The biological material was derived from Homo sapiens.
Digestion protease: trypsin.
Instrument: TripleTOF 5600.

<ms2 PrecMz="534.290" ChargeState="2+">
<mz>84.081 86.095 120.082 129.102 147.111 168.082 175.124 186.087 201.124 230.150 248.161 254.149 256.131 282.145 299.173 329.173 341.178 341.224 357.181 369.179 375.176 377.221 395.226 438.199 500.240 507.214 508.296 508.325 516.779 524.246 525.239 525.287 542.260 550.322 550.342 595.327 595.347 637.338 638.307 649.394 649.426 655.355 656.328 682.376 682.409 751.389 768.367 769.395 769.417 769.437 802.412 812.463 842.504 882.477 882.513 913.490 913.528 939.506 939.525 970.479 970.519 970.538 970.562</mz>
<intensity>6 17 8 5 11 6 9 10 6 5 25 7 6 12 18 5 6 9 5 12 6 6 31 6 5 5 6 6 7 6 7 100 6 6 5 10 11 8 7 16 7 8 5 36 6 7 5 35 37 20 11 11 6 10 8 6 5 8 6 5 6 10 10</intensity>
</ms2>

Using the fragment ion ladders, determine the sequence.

The precursor ion (m/z 534.290, charge 2+) has a neutral mass of 1066.565 Da.

y series, C-terminal end first, starting from the mass of water plus a proton (19.018):
y1 147.111: +128.093 = K
y2 248.161: +101.050 = T
y3 395.226: +147.065 = F
y5 595.347: +200.121 = tentatively L/I + S, or T + V, order unknown
y6 682.376: +87.029 = S
y7 769.417: +87.041 = S
y9 939.506: +170.089 = tentatively A + V, or G + L/I, order unknown
Last y ion to whole peptide (MH+): 128.07 = Q

The b series is read from the N-terminus and starts from a proton (1.007):
b2 186.087: +185.080 = tentatively A + N, or G + Q, order unknown
b3 299.173: +113.086 = L/I

The complement of y 939.506 lies 57.01 from b 186.087: G

Putting the steps together: QGLSS<200.121>FTK. This is not a full sequence. Leu and Ile weigh the same, so both are written L.

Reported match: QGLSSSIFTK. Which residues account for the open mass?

200.121 Da is SI, whose residues add up to 200.116.
Peptide mass: 1066.566 Da (calculated).

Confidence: 0.99
Fragment assignments: {"imm. K-NH3": 84.081, "imm. L/I": 86.095, "imm. F": 120.082, "y1-H2O": 129.102, "y1": 147.111, "b2": 186.087, "LS internal": 201.124, "y2-H2O": 230.150, "y2": 248.161, "b3-NH3": 282.145, "b3": 299.173, "b4-NH3": 369.179, "y3-H2O": 377.221, "y3": 395.226, "precursor-H2O++": 525.287, "b6-H2O": 542.260, "y5": 595.347, "b7-NH3": 656.328, "y6": 682.376, "y7-H2O": 751.389, "y7": 769.417, "b8-H2O": 802.412, "y8": 882.477, "y9": 939.506}